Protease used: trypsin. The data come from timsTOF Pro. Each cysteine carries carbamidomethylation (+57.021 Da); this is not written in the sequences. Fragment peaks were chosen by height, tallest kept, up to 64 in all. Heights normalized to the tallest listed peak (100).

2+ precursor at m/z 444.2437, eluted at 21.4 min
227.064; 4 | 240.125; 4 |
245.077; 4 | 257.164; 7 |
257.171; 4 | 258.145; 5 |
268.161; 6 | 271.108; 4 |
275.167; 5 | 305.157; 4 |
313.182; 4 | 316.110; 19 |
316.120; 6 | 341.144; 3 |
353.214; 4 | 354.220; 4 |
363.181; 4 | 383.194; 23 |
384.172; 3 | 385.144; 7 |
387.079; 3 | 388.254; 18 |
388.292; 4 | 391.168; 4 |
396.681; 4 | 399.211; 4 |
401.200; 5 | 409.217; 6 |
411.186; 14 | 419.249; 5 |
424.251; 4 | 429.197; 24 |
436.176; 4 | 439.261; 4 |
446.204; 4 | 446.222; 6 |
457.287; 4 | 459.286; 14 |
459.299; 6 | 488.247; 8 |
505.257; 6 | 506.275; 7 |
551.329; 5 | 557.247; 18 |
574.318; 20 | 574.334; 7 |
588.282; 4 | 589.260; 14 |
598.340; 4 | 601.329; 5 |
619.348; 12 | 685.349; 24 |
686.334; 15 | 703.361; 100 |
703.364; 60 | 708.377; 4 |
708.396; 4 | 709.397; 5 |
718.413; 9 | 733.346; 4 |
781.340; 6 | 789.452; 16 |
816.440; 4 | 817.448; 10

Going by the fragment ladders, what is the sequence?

Converting the precursor at m/z 444.2437 (2+) to neutral mass gives 886.473 Da.

y series, read from the C-terminus, starting from water plus a proton (19.018):
y2 275.167: +256.149 = a gap, perhaps K + Q
y3 388.254: +113.087 = L/I
y4 459.286: +71.032 = A
y5 574.318: +115.032 = D
y6 703.361: +129.043 = E
y7 816.440: +113.079 = L/I
Going from the last y ion to the whole peptide (MH+): 71.04 = A

Sequence with mass gaps: ALEDAL<gap 256.149>. L = Leu or Ile.

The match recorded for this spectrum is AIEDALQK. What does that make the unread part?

256.149 Da is QK, whose residues add up to 256.154.
Its calculated mass is 886.476 Da, and the precursor gives 886.473.

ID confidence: very strong
Fragment matches: y6 703.361, y6-H2O 685.349, b4 429.197, y5 574.318, internal EDA 316.110, y3 388.254, y6-NH3 686.334, b4-H2O 411.186, y4 459.286, y2-NH3 258.145, y2 275.167, a4 401.200, y7 816.440